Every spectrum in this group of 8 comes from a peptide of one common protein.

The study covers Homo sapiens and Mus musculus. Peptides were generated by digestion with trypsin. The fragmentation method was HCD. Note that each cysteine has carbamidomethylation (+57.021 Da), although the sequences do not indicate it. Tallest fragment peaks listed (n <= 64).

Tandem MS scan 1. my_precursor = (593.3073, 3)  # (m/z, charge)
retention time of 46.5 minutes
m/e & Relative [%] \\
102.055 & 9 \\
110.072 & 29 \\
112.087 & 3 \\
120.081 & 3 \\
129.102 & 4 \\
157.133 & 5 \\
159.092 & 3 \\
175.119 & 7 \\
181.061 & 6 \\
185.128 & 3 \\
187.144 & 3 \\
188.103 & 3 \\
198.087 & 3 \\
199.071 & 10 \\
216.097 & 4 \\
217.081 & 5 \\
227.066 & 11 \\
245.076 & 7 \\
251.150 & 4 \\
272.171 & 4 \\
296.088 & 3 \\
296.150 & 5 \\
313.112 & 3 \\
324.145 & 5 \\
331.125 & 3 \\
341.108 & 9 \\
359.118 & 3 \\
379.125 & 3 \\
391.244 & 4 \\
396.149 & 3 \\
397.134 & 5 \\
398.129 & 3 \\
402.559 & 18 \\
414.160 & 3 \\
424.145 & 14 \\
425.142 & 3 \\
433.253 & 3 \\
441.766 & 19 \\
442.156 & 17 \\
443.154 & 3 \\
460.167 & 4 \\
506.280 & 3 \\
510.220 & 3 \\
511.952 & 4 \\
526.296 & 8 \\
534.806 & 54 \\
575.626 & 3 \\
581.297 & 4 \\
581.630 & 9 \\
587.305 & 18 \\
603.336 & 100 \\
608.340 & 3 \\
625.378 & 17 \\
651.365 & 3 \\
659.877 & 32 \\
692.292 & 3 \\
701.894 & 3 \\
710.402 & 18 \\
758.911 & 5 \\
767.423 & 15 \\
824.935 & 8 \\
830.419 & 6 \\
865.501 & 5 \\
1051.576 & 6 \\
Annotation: a1+ (102.055), imm H (110.072), imm R-NH3 (112.087), imm W (159.092), y1+ (175.119), internal NT-CO (188.103), internal NT-H2O (198.087), internal NT (216.097), a2+ (217.081), b2-H2O+ (227.066), b2+ (245.076), internal IH (251.150), y2+ (272.171), internal HW-CO (296.150), internal HW (324.145), a3+ (331.125), b3-H2O+ (341.108), b3+ (359.118), y6++ (391.244), y7-NH3++ (433.253), y7++ (441.766), b4-H2O+ (442.156), b4+ (460.167), y12+++ (511.952), y8-NH3++ (526.296), y8++ (534.806), internal HWTR (581.297), precursor-H2O+++ (587.305), y9++ (603.336), y5+ (625.378), y10-NH3++ (651.365), y10++ (659.877), y11-NH3++ (701.894), y11++ (710.402), y12-NH3++ (758.911), y12++ (767.423), y13++ (824.935), y7-NH3+ (865.501), y8-NH3+ (1051.576)
Rank 1: EDNTIHWTRPQKPR
Confidence: very high, 99%

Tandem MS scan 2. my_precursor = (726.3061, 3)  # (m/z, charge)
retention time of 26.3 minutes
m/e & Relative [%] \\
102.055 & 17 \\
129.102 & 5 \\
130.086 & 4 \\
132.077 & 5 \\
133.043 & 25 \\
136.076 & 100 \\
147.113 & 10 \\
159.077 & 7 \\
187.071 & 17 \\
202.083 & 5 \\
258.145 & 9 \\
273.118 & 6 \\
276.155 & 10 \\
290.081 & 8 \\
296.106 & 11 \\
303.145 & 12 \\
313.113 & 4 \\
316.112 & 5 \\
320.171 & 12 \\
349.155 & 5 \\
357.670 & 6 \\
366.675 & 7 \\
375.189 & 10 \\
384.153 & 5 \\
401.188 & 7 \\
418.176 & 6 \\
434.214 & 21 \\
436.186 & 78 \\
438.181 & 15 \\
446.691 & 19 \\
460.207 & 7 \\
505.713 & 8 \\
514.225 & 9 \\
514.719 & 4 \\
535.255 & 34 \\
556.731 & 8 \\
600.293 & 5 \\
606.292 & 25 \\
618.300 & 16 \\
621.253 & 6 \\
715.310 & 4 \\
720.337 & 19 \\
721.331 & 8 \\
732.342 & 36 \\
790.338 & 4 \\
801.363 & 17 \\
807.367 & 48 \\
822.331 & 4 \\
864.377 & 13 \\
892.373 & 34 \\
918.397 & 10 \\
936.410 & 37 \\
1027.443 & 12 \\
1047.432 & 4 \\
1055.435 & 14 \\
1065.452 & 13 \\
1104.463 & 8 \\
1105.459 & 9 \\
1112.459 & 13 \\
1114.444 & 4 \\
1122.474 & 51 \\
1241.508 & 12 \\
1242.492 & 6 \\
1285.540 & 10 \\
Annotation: imm E (102.055), y1-H2O+ (129.102), y1-NH3+ (130.086), imm C(cam) (133.043), imm Y (136.076), y1+ (147.113), internal GE-CO (159.077), internal GE (187.071), internal SN (202.083), y2-H2O+ (258.145), internal SNA (273.118), y2+ (276.155), internal CE (290.081), b2-NH3+ (303.145), internal GEE (316.112), b2+ (320.171), b6-H2O++ (357.670), b6++ (366.675), y3-H2O+ (418.176), b3+ (434.214), y3+ (436.186), b7-NH3++ (438.181), b7++ (446.691), y4+ (535.255), b9++ (556.731), b5-H2O+ (600.293), y5+ (606.292), b5+ (618.300), b10++ (621.253), b6-NH3+ (715.310), y6+ (720.337), b6+ (732.342), y7-NH3+ (790.338), y7+ (807.367), a7+ (864.377), b7+ (892.373), y8-H2O+ (918.397), y8+ (936.410), a8+ (1027.443), y9-H2O+ (1047.432), b8+ (1055.435), y9+ (1065.452), y10-H2O+ (1104.463), y10-H2O+ isotope (1105.459), b9+ (1112.459), y10+ (1122.474), b10+ (1241.508), y11+ (1285.540)
Rank 1: YRNPSNCYGEESNAVCEK
Confidence: very high, 99%

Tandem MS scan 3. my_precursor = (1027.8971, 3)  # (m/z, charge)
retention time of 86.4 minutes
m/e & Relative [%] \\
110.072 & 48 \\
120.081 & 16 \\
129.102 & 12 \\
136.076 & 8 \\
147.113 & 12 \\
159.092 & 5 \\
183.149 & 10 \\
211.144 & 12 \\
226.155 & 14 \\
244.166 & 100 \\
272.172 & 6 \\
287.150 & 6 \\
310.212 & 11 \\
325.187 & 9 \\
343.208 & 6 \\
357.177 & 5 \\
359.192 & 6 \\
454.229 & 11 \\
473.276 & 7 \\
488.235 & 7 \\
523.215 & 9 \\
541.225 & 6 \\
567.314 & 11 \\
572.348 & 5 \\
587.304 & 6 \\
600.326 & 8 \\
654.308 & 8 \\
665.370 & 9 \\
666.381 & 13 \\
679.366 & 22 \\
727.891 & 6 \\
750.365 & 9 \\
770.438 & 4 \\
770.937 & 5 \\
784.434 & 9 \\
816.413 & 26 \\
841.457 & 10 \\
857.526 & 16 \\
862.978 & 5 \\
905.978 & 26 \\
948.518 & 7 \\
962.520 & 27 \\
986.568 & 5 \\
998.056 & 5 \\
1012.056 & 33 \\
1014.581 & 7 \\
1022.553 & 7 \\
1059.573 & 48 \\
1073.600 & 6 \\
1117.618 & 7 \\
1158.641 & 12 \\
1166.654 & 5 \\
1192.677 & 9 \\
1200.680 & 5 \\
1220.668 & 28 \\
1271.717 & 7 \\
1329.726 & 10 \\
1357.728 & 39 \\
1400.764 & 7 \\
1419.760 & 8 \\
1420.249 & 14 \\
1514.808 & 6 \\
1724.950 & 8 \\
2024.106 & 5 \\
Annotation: imm H (110.072), imm F (120.081), y1-H2O+ (129.102), imm Y (136.076), y1+ (147.113), internal PL-CO (183.149), internal PL (211.144), y2-H2O+ (226.155), y2+ (244.166), b2-NH3+ (287.150), internal LVP (310.212), internal PLN (325.187), internal LNE (357.177), y3+ (359.192), internal PLNE (454.229), internal PLVY (473.276), y4+ (488.235), internal PLNEL (567.314), internal PLVYV (572.348), y5+ (587.304), internal PLNELV (666.381), b11++ (679.366), b12++ (727.891), y6+ (750.365), b13++ (784.434), b14++ (841.457), b7+ (857.526), y15++ (862.978), b15++ (905.978), y8+ (962.520), b8+ (986.568), b17++ (1012.056), y9+ (1059.573), b9+ (1073.600), y10+ (1158.641), b20++ (1166.654), a10+ (1192.677), b10+ (1220.668), y11+ (1271.717), a11+ (1329.726), b11+ (1357.728), y12+ (1400.764), b24++ (1419.760), y13+ (1514.808), y15+ (1724.950)
Rank 1: FRIVLLDESFHPLNELVPLVYVEDPK
Confidence: very high, 99%

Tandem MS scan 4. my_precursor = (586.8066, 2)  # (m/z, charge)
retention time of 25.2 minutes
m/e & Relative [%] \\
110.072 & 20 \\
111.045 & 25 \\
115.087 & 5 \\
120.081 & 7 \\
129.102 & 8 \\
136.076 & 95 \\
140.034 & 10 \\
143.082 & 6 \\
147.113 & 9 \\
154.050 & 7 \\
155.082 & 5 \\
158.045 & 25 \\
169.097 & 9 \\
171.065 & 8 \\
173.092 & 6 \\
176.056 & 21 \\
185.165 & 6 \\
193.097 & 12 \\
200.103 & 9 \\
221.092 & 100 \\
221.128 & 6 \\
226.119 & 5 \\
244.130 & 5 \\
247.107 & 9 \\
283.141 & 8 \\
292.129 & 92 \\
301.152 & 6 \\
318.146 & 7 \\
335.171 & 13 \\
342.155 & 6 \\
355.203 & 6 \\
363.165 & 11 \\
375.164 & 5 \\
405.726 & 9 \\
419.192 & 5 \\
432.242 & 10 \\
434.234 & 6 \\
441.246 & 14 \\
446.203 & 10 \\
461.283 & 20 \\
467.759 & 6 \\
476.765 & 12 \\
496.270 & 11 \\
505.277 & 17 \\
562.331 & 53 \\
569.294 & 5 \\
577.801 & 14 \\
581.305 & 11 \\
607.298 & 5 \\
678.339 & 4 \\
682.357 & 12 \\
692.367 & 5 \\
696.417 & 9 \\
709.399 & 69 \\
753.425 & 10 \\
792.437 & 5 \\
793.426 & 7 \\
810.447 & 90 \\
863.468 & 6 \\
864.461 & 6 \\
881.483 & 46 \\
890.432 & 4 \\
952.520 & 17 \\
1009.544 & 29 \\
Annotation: internal AA-CO (115.087), imm F (120.081), y1-H2O+ (129.102), imm Y (136.076), internal AA (143.082), y1+ (147.113), internal AT-H2O (155.082), internal AT (173.092), a2+ (193.097), internal GAA (200.103), b2+ (221.092), internal AAT-H2O (226.119), internal AAT (244.130), b3+ (292.129), internal GAAT (301.152), a4+ (335.171), y6++ (355.203), b4+ (363.165), y7++ (405.726), y8-H2O++ (432.242), y8++ (441.246), b5-H2O+ (446.203), y4+ (461.283), y9-H2O++ (467.759), y9++ (476.765), y10-H2O++ (496.270), y10++ (505.277), y5+ (562.331), precursor-H2O++ (577.801), y6-NH3+ (692.367), y6+ (709.399), y7-H2O+ (792.437), y7-NH3+ (793.426), y7+ (810.447), y8-H2O+ (863.468), y8-NH3+ (864.461), y8+ (881.483), y9+ (952.520), y10+ (1009.544)
Rank 1: YGAATFTSARK
Confidence: very high, 98%

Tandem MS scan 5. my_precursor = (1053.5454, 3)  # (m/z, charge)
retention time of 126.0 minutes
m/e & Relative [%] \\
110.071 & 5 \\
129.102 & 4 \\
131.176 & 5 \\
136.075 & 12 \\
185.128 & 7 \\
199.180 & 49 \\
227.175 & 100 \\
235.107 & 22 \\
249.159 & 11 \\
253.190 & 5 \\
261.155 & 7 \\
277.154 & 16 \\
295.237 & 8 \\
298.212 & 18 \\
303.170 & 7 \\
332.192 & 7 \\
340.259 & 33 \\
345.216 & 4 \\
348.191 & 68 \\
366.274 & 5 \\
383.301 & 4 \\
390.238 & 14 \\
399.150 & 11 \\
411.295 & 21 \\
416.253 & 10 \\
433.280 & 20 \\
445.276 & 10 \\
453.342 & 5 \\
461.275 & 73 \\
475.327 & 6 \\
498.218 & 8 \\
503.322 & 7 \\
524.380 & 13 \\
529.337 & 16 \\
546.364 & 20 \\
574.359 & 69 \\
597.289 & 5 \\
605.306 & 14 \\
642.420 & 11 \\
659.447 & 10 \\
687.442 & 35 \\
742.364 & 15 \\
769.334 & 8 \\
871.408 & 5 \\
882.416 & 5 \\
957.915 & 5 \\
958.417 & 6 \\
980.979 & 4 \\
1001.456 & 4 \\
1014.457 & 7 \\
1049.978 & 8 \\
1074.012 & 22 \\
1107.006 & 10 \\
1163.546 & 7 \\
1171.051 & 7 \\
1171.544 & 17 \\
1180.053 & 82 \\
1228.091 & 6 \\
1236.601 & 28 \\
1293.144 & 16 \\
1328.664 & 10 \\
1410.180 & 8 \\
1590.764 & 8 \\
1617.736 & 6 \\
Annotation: imm H (110.071), y1-H2O+ (129.102), imm Y (136.075), internal AI (185.128), a2+ (199.180), b2+ (227.175), internal YA (235.107), internal IY-CO (249.159), y2+ (261.155), internal IY (277.154), internal AIL (298.212), y3+ (332.192), b3+ (340.259), internal IYA (348.191), internal LIY (390.238), internal PDGE (399.150), y4+ (445.276), internal LIYA (461.275), a4+ (475.327), internal PDGEV (498.218), b4+ (503.322), a5+ (546.364), b5+ (574.359), internal PDGEVV (597.289), y5+ (605.306), a6+ (659.447), b6+ (687.442), y6+ (742.364), y7+ (871.408), y17++ (980.979), y19++ (1074.012), y21-H2O++ (1171.051), y21-NH3++ (1171.544), y21++ (1180.053), y22++ (1236.601), y23++ (1293.144), y24++ (1328.664), y25++ (1410.180), y13+ (1590.764)
Rank 1: LLIYAILPDGEVVGDSARYEIEHCLANK
Confidence: very high, 99%

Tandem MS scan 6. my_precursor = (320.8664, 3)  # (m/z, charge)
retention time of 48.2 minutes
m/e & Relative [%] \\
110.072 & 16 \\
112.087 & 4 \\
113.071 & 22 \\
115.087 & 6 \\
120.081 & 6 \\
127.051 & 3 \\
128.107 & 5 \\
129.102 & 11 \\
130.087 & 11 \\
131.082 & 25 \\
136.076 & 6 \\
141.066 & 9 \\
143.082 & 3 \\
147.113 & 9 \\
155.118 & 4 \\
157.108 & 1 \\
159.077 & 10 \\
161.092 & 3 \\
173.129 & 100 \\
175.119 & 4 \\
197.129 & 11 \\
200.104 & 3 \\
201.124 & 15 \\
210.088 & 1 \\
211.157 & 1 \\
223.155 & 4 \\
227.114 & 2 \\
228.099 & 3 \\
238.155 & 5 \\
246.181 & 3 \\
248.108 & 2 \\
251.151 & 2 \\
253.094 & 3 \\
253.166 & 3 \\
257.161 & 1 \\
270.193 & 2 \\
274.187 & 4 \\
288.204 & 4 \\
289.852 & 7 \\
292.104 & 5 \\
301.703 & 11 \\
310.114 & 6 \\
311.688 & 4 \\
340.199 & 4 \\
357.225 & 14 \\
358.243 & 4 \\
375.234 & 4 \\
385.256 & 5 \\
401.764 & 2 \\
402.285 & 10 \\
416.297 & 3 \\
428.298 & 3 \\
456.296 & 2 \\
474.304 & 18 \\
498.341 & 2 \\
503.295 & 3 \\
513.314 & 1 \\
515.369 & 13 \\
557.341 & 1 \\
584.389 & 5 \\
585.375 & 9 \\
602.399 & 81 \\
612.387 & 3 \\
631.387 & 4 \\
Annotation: imm R-NH3 (112.087), y1-H2O+ (129.102), y1-NH3+ (130.087), a2+ (131.082), b2-H2O+ (141.066), y1+ (147.113), b2+ (159.077), b3-H2O+ (228.099), y2+ (246.181), y5++ (301.703), internal SIR (357.225), y6++ (358.243), y3-NH3+ (385.256), y7++ (401.764), y3+ (402.285), internal SIRV (456.296), y4-NH3+ (498.341), y4+ (515.369), y5-H2O+ (584.389), y5-NH3+ (585.375), y5+ (602.399)
Rank 1: GTSLSIRVK
Confidence: very high, 99%

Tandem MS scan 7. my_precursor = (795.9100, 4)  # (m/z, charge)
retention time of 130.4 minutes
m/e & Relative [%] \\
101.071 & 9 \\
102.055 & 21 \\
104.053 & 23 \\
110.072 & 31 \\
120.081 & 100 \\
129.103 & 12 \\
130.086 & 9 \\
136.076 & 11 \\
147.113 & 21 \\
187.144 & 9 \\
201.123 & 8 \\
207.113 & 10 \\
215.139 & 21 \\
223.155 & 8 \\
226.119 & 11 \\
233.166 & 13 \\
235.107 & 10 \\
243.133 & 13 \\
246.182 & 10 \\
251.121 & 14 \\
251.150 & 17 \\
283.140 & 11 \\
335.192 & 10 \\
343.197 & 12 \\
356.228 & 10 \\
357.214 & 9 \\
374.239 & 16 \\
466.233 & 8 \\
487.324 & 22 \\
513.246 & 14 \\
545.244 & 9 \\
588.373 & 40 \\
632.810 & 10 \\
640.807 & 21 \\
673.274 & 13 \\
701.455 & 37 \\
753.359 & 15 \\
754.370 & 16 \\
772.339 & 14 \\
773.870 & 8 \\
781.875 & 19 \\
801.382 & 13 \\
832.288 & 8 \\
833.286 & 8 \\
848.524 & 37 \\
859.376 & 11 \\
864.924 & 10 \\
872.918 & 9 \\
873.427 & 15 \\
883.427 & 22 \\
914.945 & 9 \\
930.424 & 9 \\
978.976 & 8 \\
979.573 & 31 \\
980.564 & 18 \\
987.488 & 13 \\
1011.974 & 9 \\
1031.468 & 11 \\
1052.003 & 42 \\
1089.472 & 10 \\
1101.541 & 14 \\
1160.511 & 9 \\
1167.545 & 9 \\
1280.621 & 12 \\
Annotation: imm Q (101.071), imm E (102.055), imm M (104.053), imm H (110.072), imm F (120.081), y1-H2O+ (129.103), y1-NH3+ (130.086), y1+ (147.113), internal TL-CO (187.144), a2+ (201.123), internal SF-CO (207.113), internal TL (215.139), internal SF (235.107), y2+ (246.182), internal TIQ (343.197), y3-H2O+ (356.228), y3-NH3+ (357.214), y3+ (374.239), y4+ (487.324), b4+ (513.246), b9-H2O++ (545.244), y5+ (588.373), b5+ (673.274), y6+ (701.455), b6+ (772.339), y7+ (848.524), b7+ (859.376), b16-NH3++ (914.945), b17-NH3++ (978.976), y8+ (979.573), b17++ (987.488), b18++ (1052.003), b19++ (1101.541)
Rank 1: DLFHCVSFTLPRSPTSQEVMFLTIQVK
Confidence: very high, 99%

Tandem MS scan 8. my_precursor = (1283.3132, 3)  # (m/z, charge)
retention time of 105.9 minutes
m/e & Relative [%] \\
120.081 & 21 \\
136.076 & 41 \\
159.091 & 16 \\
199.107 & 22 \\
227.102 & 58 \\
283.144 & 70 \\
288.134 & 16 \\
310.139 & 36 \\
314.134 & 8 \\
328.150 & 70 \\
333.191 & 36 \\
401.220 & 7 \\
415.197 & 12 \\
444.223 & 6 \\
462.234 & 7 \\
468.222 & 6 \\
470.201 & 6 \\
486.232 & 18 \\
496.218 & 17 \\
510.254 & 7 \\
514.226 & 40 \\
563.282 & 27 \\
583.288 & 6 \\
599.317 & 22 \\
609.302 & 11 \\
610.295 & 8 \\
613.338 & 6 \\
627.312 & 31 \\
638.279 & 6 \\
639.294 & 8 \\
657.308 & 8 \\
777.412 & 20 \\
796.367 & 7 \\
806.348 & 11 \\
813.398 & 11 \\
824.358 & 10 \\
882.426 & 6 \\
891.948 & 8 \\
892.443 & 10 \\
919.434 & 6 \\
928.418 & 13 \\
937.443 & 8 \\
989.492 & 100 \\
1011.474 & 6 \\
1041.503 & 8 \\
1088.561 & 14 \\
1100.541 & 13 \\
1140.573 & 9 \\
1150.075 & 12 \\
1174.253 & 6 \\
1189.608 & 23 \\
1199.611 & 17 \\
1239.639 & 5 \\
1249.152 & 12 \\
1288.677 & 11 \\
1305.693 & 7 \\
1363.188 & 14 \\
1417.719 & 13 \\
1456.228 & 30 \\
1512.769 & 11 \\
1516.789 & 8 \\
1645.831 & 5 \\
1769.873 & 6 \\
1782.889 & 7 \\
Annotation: imm F (120.081), imm Y (136.076), imm W (159.091), internal PE-CO (199.107), internal PE (227.102), a2+ (283.144), internal TW (288.134), internal PET-H2O (310.139), internal PDT (314.134), internal PET (328.150), y2+ (333.191), internal TWI (401.220), internal IWD (415.197), y3-H2O+ (444.223), y3+ (462.234), internal PETW (514.226), y4+ (563.282), internal PETWI (627.312), b5+ (638.279), internal PDTITE (657.308), y6+ (777.412), a6+ (796.367), b6-H2O+ (806.348), internal PETWIW (813.398), b6+ (824.358), y15++ (891.948), y7+ (892.443), b7-H2O+ (919.434), b7+ (937.443), y8+ (989.492), y9+ (1088.561), y20++ (1100.541), y21++ (1150.075), y10+ (1189.608), y22++ (1199.611), y23++ (1249.152), y11+ (1288.677), y24++ (1305.693), y25++ (1363.188), y12+ (1417.719), y26++ (1456.228), y27++ (1512.769), y13+ (1516.789), y14+ (1645.831), y15+ (1782.889)
Rank 1: YFPETWIWDLVVVSSSGVHEVEVTVPDTITEWK
Confidence: very high, 99%

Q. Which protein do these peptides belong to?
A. Alpha-2-macroglobulin (A2M, Q7SIH1, Bos taurus).